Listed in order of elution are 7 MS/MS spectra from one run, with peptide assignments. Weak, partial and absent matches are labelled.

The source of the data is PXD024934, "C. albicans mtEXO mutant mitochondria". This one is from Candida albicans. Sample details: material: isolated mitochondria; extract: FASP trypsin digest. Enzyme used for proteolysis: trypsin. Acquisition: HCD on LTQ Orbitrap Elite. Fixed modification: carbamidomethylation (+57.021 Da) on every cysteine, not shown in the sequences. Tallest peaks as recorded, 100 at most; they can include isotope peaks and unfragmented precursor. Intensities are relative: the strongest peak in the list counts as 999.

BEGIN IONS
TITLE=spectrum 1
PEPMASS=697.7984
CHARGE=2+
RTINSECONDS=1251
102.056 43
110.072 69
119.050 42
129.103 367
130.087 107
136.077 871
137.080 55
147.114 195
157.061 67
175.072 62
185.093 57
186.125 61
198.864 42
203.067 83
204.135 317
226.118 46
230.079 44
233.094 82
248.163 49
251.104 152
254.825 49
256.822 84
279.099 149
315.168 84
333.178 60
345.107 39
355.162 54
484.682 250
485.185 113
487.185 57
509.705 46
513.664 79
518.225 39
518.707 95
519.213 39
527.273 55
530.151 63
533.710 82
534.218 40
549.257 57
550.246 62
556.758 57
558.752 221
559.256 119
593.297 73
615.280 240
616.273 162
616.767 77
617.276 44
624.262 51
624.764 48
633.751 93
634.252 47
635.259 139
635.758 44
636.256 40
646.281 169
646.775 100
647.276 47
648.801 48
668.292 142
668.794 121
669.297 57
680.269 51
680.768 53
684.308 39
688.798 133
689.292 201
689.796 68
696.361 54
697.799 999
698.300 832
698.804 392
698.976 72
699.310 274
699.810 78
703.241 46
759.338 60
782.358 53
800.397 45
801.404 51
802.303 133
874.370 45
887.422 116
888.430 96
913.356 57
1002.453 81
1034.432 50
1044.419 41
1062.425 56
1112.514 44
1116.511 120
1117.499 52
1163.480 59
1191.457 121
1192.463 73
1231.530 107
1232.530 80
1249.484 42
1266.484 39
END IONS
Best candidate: YDNDSGKPYEGK and a sodium ion in place of a proton (+21.982 Da), position not fixed by the fragments, 90%
Assigned peaks: precursor^2+ at 697.799, imm. Y at 136.077, precursor^2+ isotope at 698.300, precursor^2+ 2nd isotope at 698.804, y_1-18 at 129.103, y_2 at 204.135, precursor^2+ 3rd isotope at 699.310, y_5 at 615.280, y_10^2+ at 558.752, precursor-17^2+ at 689.292, y_1 at 147.114, y_11^2+ at 616.273, a_2 at 251.104, b_2 at 279.099, precursor-18^2+ at 688.798, b_10 at 1191.457, y_10 at 1116.511, y_10^2+ isotope at 559.256, y_8 at 887.422, y_11 at 1231.530, y_1-17 at 130.087, y_8 isotope at 888.430, DS internal at 203.067, y_9 at 1002.453, y_11 isotope at 1232.530, b_10 isotope at 1192.463, precursor-17^2+ isotope at 689.796, DS-28 internal at 175.072, y_10-17^2+ at 550.246, y_2-18 at 186.125, imm. Y isotope at 137.080, y_3 at 355.162, y_7 at 800.397, DN internal at 230.079, DND internal at 345.107, y_4 at 518.225

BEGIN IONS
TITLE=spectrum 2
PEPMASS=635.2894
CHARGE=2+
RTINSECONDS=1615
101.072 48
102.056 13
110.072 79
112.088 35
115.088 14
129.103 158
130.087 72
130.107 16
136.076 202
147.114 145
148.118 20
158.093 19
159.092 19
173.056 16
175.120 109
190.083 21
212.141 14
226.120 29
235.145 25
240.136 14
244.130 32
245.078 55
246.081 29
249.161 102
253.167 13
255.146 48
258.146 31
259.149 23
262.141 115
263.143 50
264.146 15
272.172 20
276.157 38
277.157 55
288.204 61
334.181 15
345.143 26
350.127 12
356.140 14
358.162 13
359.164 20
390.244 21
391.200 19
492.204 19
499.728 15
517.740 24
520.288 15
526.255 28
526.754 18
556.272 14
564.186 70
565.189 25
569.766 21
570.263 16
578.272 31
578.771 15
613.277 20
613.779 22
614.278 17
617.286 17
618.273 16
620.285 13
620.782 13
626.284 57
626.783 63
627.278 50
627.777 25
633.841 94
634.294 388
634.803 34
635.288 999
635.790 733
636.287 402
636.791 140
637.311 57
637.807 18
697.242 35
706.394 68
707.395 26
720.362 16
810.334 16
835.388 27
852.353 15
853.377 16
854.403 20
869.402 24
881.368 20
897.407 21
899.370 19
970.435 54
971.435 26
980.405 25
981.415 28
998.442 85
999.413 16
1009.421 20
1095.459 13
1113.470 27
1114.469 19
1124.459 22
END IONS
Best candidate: MSHADTYVAPR + a sodium ion in place of a proton (+21.982 Da) (site open), 90%
Assigned peaks: precursor^2+ at 635.288, precursor^2+ isotope at 635.790, precursor^2+ 2nd isotope at 636.287, imm. Y at 136.076, precursor^2+ 3rd isotope at 636.791, y_1 at 175.120, imm. H at 110.072, b_5 at 564.186, y_6 at 706.394, precursor-17^2+ at 626.783, precursor-18^2+ at 626.284, y_2-17 at 255.146, imm. R-17 at 112.088, b_9-18 isotope at 981.415, y_9^2+ at 526.255, y_6 isotope at 707.395, b_9-18 at 980.405, b_5 isotope at 565.189, y_9-17^2+ at 517.740, y_10^2+ at 569.766, y_8-17 at 897.407, y_2 at 272.172, y_1-17 at 158.093, y_9^2+ isotope at 526.754, y_10^2+ isotope at 570.263, b_3 at 356.140, b_10 at 1095.459

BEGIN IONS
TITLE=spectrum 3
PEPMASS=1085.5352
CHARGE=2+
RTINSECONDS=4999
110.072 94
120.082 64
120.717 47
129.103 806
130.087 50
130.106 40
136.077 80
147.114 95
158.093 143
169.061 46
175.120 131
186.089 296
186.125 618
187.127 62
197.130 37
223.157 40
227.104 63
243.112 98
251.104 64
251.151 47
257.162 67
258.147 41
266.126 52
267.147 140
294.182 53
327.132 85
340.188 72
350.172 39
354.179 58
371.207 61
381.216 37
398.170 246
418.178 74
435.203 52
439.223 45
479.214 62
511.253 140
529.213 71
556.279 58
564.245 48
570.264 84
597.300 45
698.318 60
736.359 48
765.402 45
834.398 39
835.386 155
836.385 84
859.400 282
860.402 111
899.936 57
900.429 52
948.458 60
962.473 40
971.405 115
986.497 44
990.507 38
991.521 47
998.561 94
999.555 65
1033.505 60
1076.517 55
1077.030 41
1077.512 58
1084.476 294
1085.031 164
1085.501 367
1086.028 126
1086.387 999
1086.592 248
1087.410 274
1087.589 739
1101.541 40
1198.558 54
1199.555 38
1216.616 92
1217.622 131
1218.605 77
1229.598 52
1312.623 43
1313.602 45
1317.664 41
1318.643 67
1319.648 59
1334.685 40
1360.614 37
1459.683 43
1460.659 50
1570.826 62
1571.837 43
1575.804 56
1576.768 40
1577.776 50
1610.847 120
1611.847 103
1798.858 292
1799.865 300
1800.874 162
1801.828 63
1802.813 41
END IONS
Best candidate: NAGKPELFNSYIHQMYEK isolated at M+1, 99%
Modifications: none
Cleavages seen: 13 of 17
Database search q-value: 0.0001
Residues whose order the peaks leave open: N1-A2, P5-E6, S10-Y11, Y16-E17
Assigned peaks: y_1-18 at 129.103, y_14 isotope at 1799.865, b_2 at 186.089, y_14 at 1798.858, precursor^2+ at 1085.031, y_14 2nd isotope at 1800.874, y_6 at 835.386, a_2 at 158.093, b_3 at 243.112, y_1 at 147.114, imm. H at 110.072, y_4 at 570.264, y_6 isotope at 836.385, imm. Y at 136.077, PEL internal at 340.188, AGK internal at 257.162, imm. F at 120.082, b_4 at 371.207, y_5 at 698.318, y_7 at 948.458, b_4-17 at 354.179, y_14^2+ at 899.936, precursor-17^2+ at 1076.517, y_9 at 1198.558, y_1-17 at 130.087, b_2-17 at 169.061, b_6 at 597.300, y_3 at 439.223, y_10 at 1312.623, y_11 at 1459.683, y_2-18 at 258.147, b_12-17 at 1317.664, y_1-18 isotope at 130.106, b_12 at 1334.685, y_9 isotope at 1199.555

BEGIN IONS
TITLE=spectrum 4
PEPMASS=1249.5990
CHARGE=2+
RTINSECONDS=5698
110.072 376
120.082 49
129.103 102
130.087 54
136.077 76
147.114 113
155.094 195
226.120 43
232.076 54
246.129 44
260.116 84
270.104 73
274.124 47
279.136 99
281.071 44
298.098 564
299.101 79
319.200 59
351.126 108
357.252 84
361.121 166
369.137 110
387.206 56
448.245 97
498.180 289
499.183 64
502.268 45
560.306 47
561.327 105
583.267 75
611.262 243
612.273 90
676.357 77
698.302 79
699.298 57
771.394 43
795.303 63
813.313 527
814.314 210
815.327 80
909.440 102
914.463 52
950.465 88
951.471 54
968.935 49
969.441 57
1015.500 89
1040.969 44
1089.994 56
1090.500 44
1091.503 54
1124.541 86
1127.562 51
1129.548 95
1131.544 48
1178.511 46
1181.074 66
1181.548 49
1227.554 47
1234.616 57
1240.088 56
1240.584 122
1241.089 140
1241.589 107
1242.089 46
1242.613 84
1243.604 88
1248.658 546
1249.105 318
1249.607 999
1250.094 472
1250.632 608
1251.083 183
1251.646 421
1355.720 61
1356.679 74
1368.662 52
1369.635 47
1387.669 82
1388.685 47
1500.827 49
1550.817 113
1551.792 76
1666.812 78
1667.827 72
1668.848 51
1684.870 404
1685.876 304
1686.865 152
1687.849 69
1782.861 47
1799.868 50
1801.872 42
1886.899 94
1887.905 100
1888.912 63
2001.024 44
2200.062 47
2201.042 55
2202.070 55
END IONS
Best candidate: HCAEISDPTMLLNTTHDIETAK isolated at M+1, 99%
Modifications: only the fixed ones
Cleavages seen: 16 of 21
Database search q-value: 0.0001
Residues whose order the peaks leave open: H1-C2, P8-M10, T15-H16, T20-A21
Assigned peaks: b_2 at 298.098, b_7 at 813.313, y_15 at 1684.870, imm. H at 110.072, y_15 isotope at 1685.876, b_4 at 498.180, b_5 at 611.262, b_7 isotope at 814.314, CAE internal at 361.121, y_15 2nd isotope at 1686.865, precursor-17^2+ isotope at 1241.089, precursor-17^2+ at 1240.584, y_1 at 147.114, b_3 at 369.137, b_3-18 at 351.126, precursor-17^2+ 2nd isotope at 1241.589, y_5 at 561.327, y_1-18 at 129.103, y_17 isotope at 1887.905, y_4 at 448.245, y_10 at 1129.548, y_17 at 1886.899, y_9 at 1015.500, y_11 at 1242.613, b_6 at 698.302, b_2 isotope at 299.101, y_6 at 676.357, a_5 at 583.267, a_2 at 270.104, b_4 isotope at 499.183, b_7-18 at 795.303, y_17 2nd isotope at 1888.912, y_12 at 1355.720, y_3 at 319.200, b_17^2+ isotope at 969.441, b_6 isotope at 699.298, precursor-18^2+ at 1240.088, b_19^2+ at 1089.994, CA internal at 232.076, y_1-17 at 130.087, y_8 at 914.463, b_12 at 1368.662, y_16 at 1799.868, b_17^2+ at 968.935, y_16-17 at 1782.861, y_20 at 2200.062, precursor-17^2+ 3rd isotope at 1242.089, b_19^2+ isotope at 1090.500

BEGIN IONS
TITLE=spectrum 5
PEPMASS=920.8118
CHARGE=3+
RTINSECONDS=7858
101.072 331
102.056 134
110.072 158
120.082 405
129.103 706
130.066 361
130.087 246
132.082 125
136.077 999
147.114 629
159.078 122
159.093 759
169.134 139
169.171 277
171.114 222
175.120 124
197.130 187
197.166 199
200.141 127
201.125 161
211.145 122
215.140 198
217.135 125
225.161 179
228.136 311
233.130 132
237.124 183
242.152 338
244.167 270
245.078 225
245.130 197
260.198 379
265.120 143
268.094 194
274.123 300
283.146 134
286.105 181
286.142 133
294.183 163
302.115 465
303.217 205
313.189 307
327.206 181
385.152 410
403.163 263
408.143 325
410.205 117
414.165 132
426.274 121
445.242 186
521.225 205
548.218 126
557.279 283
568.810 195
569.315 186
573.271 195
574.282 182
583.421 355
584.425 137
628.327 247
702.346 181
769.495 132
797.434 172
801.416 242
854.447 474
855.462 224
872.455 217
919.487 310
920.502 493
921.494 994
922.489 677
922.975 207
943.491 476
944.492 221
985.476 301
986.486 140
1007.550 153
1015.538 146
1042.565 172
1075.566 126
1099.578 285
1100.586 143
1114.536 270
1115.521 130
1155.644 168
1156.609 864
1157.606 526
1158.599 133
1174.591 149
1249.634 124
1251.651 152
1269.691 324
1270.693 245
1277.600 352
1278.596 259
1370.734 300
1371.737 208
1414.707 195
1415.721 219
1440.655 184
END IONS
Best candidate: EDYIIKPESVSPSNDTSQWPLLLK isolated at M+1, 50%; else EDYIIKPESVSPSN[+0.9840]DTSQWPLLLK, 35%; else EDYIIKPESVSPSNDTSQ[+0.9840]WPLLLK, 5%
The 1 Da shift has two readings: isotope or deamidation.
Assigned peaks (top candidate): imm. Y at 136.077, imm. W at 159.093, y_1-18 at 129.103, y_1 at 147.114, y_2 at 260.198, y_5 at 583.421, imm. Q at 101.072, b_3 at 408.143, y_1-17 at 130.087, b_2 at 245.078, b_4 at 521.225, y_5 isotope at 584.425, a_1 at 102.056, y_6 at 769.495, PSND internal at 414.165

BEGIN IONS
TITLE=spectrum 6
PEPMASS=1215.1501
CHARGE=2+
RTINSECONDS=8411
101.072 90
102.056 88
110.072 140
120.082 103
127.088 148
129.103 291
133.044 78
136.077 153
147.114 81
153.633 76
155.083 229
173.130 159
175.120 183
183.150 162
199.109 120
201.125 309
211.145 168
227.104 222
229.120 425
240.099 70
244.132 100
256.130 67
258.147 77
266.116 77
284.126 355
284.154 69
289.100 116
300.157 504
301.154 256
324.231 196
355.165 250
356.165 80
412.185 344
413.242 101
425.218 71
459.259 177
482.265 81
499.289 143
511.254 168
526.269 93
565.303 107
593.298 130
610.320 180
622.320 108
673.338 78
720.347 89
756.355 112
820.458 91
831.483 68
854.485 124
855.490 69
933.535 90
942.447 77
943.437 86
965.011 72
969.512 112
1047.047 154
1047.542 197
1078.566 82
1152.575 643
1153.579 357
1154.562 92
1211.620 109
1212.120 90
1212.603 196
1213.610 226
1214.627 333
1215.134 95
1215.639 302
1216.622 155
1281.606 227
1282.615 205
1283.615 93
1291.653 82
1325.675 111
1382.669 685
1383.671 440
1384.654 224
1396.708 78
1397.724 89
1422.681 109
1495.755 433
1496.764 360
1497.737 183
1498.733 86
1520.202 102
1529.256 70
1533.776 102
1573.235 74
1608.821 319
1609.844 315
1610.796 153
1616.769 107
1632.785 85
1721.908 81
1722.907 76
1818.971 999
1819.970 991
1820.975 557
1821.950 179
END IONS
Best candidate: VVGPEQPILITEPIWTETSYR isolated at M+1, 99%
Modifications: none
Cleavages seen: 13 of 20
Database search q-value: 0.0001
Residues whose order the peaks leave open: V1-E5, P13-I14, T16-E17, S19-Y20
Assigned peaks: y_15 at 1818.971, y_15 isotope at 1819.970, y_11 at 1382.669, y_9 at 1152.575, y_15 2nd isotope at 1820.975, y_11 isotope at 1383.671, y_12 at 1495.755, y_12 isotope at 1496.764, y_9 isotope at 1153.579, GPE internal at 284.126, GPEQ internal at 412.185, y_13 at 1608.821, PEQ internal at 355.165, y_10 at 1281.606, y_10 isotope at 1282.615, PIL internal at 324.231, y_1 at 175.120, b_6 at 610.320, imm. Y at 136.077, b_6-17 at 593.298, y_6 at 756.355, PEQPI internal at 565.303, y_10 2nd isotope at 1283.615, y_4 at 526.269, b_8 at 820.458, b_9 at 933.535, imm. Q at 101.072, imm. E at 102.056, y_18-17^2+ at 1078.566, b_5 at 482.265, y_14 at 1721.908, PEQ internal isotope at 356.165, GPE-18 internal at 266.116, y_7 at 942.447, y_14 isotope at 1722.907, y_16-18^2+ at 965.011, y_3 at 425.218

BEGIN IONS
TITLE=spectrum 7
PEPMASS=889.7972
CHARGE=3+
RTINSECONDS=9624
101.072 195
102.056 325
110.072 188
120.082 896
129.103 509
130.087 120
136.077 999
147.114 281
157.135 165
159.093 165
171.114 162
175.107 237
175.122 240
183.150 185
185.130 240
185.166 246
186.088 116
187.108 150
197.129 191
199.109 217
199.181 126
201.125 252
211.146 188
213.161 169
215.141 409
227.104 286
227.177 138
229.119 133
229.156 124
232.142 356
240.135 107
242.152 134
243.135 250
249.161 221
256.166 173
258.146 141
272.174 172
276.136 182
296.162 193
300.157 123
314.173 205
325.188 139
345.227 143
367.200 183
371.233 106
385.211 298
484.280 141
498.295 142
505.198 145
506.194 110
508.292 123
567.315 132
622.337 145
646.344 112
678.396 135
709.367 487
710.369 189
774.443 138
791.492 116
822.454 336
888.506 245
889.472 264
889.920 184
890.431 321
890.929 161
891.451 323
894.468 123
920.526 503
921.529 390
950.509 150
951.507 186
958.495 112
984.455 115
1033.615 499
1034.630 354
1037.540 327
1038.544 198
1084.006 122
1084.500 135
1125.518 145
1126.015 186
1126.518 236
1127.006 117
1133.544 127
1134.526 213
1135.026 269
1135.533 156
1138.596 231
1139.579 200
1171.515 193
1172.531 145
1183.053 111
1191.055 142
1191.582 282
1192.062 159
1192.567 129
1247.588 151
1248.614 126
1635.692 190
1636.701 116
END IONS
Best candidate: EIAALVGSLLSGDSSQTSQLSNYLGR isolated at M+1, 99%
Modifications: none
Cleavages seen: 14 of 25
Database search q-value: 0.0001
Residues whose order the peaks leave open: E1-I2, V6-Q16
Assigned peaks: imm. Y at 136.077, y_6 at 709.367, a_2 at 215.141, y_2 at 232.142, y_7 at 822.454, y_9 at 1037.540, a_1 at 102.056, b_4 at 385.211, b_2 at 243.135, y_1 at 175.122, y_10 at 1138.596, b_3 at 314.173, y_9 isotope at 1038.544, imm. Q at 101.072, b_3-18 at 296.162, y_6 isotope at 710.369, y_8 isotope at 951.507, b_4-18 at 367.200, IAA internal at 256.166, y_8 at 950.509, y_5 at 622.337, y_3 at 345.227, b_5 at 498.295, GSL internal at 258.146, y_4 at 508.292, GSL-18 internal at 240.135, GSLL internal at 371.233